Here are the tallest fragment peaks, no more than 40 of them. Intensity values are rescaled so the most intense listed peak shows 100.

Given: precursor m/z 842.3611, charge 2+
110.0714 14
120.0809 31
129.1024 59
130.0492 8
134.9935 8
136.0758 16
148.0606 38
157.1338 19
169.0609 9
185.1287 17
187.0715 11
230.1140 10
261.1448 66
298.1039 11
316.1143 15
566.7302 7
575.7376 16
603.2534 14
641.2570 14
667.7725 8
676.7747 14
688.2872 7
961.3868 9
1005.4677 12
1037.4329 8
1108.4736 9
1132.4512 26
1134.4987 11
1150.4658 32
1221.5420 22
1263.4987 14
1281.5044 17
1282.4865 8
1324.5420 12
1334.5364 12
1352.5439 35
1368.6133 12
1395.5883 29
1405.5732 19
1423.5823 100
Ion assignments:
m/z 148.0606: y1 +E
m/z 261.1448: y2 +L
m/z 1005.4677: y9
m/z 1221.5420: y11 +SE
m/z 1368.6133: y12 +F
m/z 187.0715: b2 +EG
m/z 316.1143: b3 +E
m/z 1150.4658: b10
m/z 575.7376: b10^2+
m/z 1281.5044: b11 +M
m/z 641.2570: b11^2+
m/z 1352.5439: b12 +A
m/z 676.7747: b12^2+
m/z 1423.5823: b13 +A
m/z 130.0492: y1-18
m/z 169.0609: b2-18
m/z 298.1039: b3-18
m/z 1132.4512: b10-18
m/z 566.7302: b10-18^2+
m/z 1263.4987: b11-18
m/z 1334.5364: b12-18
m/z 667.7725: b12-18^2+
m/z 1405.5732: b13-18
m/z 1324.5420: a12
m/z 1395.5883: a13
m/z 157.1338: internal AL-28
m/z 185.1287: internal AL
m/z 120.0809: Imm-F
Best candidate: EGEFSEAREDMAALE (0.99)
Modifications: none | Formula: C69H106N18O29S | Theoretical neutral mass: 1682.7094 Da | Precursor error: -1.0 ppm | Bonds covered: 9 of 14 | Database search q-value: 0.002 | Residues whose order the peaks leave open: E1-G2, S5-E6, A7-D10

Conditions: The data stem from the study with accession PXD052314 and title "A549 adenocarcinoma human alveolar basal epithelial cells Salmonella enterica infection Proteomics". The study covers Escherichia coli and Homo sapiens. Data were acquired on peptides that had not been treated with a protease. The instrument was Orbitrap Exploris 480, and the fragmentation method was HCD.